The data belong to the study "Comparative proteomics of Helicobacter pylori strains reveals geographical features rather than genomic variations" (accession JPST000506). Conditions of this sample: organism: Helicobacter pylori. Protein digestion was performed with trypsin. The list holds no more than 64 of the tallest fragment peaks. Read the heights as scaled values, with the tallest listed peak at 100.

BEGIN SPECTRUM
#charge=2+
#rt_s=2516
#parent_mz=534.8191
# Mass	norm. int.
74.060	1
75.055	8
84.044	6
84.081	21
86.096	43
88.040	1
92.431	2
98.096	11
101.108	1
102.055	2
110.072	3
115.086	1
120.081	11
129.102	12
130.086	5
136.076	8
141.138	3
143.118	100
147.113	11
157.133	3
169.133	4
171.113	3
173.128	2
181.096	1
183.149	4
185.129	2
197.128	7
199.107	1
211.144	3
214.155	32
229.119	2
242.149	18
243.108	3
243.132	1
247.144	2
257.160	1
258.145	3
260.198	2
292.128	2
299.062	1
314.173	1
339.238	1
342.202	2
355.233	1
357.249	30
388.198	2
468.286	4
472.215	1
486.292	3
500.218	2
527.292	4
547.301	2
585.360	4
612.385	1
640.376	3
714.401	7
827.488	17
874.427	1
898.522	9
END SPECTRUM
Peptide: [Carbamidomethyl]-IAIEVEPLK [85%]
Chemical formula: C49H85N11O15
Error: +0.9 ppm
Matched intensity: 79%
Order not shown by the fragments: none
Fragment matches: 147.113 is y1, 260.198 is y2, 357.249 is y3, 486.292 is y4, 585.360 is y5, 714.401 is y6, 827.488 is y7, 898.522 is y8, 171.113 is b1, 242.149 is b2, 355.233 is b3, 129.102 is y1-H2O, 130.086 is y1-NH3, 339.238 is y3-H2O, 468.286 is y4-H2O, 143.118 is a1, 214.155 is a2, 157.133 is int. AI-CO, 183.149 is int. PL-CO, 185.129 is int. AI, 211.144 is int. PL, 229.119 is int. EV, 243.132 is int. IE, 314.173 is int. AIE, 342.202 is int. IEV, 84.044 is imm(E-H2O), 84.081 is imm(K-NH3), 86.096 is imm(L/I), 101.108 is imm(K), 102.055 is imm(E)